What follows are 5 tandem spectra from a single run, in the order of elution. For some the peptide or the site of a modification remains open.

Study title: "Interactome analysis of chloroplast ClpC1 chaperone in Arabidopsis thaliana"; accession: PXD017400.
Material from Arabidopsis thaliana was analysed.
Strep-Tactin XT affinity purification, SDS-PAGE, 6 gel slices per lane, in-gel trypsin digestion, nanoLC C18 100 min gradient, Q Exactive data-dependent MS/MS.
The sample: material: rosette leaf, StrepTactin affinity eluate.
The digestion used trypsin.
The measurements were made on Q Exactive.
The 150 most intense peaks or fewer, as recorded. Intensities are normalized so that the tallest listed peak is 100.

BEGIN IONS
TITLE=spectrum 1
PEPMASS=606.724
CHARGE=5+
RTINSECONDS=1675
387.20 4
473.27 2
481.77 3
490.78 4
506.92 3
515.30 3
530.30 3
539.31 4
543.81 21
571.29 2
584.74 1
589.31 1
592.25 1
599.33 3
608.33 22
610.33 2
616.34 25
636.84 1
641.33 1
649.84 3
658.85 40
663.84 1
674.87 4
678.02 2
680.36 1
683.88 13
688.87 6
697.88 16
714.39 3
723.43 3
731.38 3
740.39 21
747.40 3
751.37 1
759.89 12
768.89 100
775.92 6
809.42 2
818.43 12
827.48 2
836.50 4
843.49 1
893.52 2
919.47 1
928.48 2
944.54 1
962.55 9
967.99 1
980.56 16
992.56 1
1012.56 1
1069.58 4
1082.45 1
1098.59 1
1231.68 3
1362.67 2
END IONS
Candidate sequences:
1) (+57.02)-HTVSKLIGSPPGYVGYTEGGQLTEAVRR [40%]
2) HTVSK(+57.02)LIGSPPGYVGYTEGGQLTEAVRR [20%]
3) H(+57.02)TVSKLIGSPPGYVGYTEGGQLTEAVRR [10%]
4) something else [30%]
The fragments leave the site open.
Ion assignments for the first candidate: 515.30 (y9²⁺); 543.81 (y10²⁺); 608.33 (y11²⁺); 658.85 (y12²⁺); 740.39 (y13²⁺); 768.89 (y14²⁺); 818.43 (y15²⁺); 928.48 (y17²⁺); 610.33 (b5); 723.43 (b6); 836.50 (b7); 893.52 (b8); 980.56 (b9); 490.78 (b9²⁺); 539.31 (b10²⁺); 1231.68 (b12); 616.34 (b12²⁺); 697.88 (b13²⁺); 747.40 (b14²⁺); 775.92 (b15²⁺); 714.39 (y6-NH3); 827.48 (y7-NH3); 1012.56 (y9-NH3); 1069.58 (y10-NH3); 599.33 (y11-H2O²⁺); 649.84 (y12-H2O²⁺); 731.38 (y13-H2O²⁺); 759.89 (y14-H2O²⁺); 809.42 (y15-H2O²⁺); 919.47 (y17-H2O²⁺); 967.99 (y18-H2O²⁺); 962.55 (b9-H2O); 481.77 (b9-H2O²⁺); 530.30 (b10-H2O²⁺); 688.87 (b13-H2O²⁺); 571.29 (PPGYVG internal)

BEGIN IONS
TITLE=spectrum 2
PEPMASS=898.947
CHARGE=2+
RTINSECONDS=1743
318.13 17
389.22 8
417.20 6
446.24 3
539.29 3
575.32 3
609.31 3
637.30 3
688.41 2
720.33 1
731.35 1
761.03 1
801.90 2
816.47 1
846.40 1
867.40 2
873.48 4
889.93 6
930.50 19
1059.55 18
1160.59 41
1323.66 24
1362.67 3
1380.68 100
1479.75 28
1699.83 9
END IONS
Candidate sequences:
1) PGYVGYTEGGQLTEAVR [99%]
Chemical formula: C79H121N21O27; Backbone bonds with an ion: 10 of 16; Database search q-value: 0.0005; Cleavage: one end was not made by the enzyme
Ion assignments: 575.32 (y5); 688.41 (y6); 873.48 (y8); 930.50 (y9); 1059.55 (y10); 1160.59 (y11); 1323.66 (y12); 1380.68 (y13); 1479.75 (y14); 1699.83 (y16); 637.30 (b6); 1362.67 (y13-H2O); 720.33 (b7-H2O); 609.31 (a6); 889.93 (p-H2O²⁺)

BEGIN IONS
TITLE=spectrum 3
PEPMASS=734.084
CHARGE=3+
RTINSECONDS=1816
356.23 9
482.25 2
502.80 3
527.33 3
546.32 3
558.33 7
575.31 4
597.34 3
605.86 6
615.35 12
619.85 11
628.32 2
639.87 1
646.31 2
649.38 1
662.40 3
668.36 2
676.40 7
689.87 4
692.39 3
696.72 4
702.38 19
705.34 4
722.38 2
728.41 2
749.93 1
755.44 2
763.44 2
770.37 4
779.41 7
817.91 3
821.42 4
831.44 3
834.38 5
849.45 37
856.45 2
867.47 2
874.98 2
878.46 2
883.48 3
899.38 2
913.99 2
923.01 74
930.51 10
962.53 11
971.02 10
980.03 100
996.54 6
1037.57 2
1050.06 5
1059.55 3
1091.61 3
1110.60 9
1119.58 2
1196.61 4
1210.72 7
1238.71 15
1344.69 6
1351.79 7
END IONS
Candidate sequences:
1) LKNPNRPIASFIFSGPTGVGK [90%]
Chemical formula: C101H162N28O27; Backbone bonds with an ion: 9 of 20; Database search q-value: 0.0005; Cleavage: one end was not made by the enzyme
Ion assignments: 558.33 (y6); 615.35 (y7); 702.38 (y8); 849.45 (y9); 962.53 (y10); 923.01 (y18²⁺); 980.03 (y19²⁺); 356.23 (b3); 502.80 (b9²⁺); 546.32 (b10²⁺); 1238.71 (b11); 619.85 (b11²⁺); 1351.79 (b12); 676.40 (b12²⁺); 749.93 (b13²⁺); 597.34 (y7-H2O); 831.44 (y9-H2O); 913.99 (y18-H2O²⁺); 971.02 (y19-H2O²⁺); 1210.72 (a11); 728.41 (p-NH3³⁺); 482.25 (NPNR internal); 649.38 (PNRPIA internal)

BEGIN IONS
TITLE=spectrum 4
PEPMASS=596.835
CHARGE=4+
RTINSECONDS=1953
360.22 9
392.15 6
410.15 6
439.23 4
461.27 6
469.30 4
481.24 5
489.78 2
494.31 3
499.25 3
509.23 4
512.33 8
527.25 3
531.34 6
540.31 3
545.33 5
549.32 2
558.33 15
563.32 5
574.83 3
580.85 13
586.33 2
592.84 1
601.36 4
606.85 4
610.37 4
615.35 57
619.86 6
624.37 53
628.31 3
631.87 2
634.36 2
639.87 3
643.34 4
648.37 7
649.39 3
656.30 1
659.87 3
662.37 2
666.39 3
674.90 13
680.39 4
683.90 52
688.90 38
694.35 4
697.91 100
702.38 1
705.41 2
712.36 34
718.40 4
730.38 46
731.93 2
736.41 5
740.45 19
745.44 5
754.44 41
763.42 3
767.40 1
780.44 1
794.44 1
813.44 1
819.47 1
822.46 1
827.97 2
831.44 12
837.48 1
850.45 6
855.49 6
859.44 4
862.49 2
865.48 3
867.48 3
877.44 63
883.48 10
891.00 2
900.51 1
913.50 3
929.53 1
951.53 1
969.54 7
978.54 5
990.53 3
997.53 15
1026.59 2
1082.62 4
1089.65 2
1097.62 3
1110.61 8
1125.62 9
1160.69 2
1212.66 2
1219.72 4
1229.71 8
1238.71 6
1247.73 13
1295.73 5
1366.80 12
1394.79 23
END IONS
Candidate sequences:
1) VGLKNPNRPIASFIFS(+27.99)GPTGVGK [90%]
Chemical formula: C109H174N30O30; Backbone bonds with an ion: 12 of 22; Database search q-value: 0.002
Ion assignments: 360.22 (y4); 461.27 (y5); 558.33 (y6); 615.35 (y7); 730.38 (y8); 877.44 (y9); 439.23 (y9²⁺); 990.53 (y10); 831.44 (y16²⁺); 512.33 (b5); 1089.65 (b10); 545.33 (b10²⁺); 1160.69 (b11); 580.85 (b11²⁺); 1247.73 (b12); 624.37 (b12²⁺); 1394.79 (b13); 697.91 (b13²⁺); 754.44 (b14²⁺); 827.97 (b15²⁺); 540.31 (y6-H2O); 712.36 (y8-H2O); 859.44 (y9-H2O); 822.46 (y16-H2O²⁺); 494.31 (b5-H2O); 705.41 (b7-H2O); 862.49 (b8-NH3); 1229.71 (b12-H2O); 688.90 (b13-H2O²⁺); 745.44 (b14-H2O²⁺); 819.47 (b15-NH3²⁺); 1110.61 (b22-H2O²⁺); 1366.80 (a13)

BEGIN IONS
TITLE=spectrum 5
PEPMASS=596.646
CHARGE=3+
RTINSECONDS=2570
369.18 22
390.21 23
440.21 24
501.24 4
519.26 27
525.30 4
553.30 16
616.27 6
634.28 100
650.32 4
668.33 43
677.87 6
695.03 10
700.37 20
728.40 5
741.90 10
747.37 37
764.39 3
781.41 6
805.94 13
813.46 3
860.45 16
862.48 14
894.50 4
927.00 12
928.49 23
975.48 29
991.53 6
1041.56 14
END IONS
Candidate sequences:
1) (+27.99)-FLPDKAIDLIDEAGSR [85%]
2) something else [15%]
Chemical formula: C79H126N20O27; Backbone bonds with an ion: 8 of 15
Ion assignments: 390.21 (y4); 519.26 (y5); 634.28 (y6); 747.37 (y7); 860.45 (y8); 975.48 (y9); 501.24 (b4); 700.37 (b6); 813.46 (b7); 928.49 (b8); 1041.56 (b9); 616.27 (y6-H2O); 525.30 (PDKAI internal)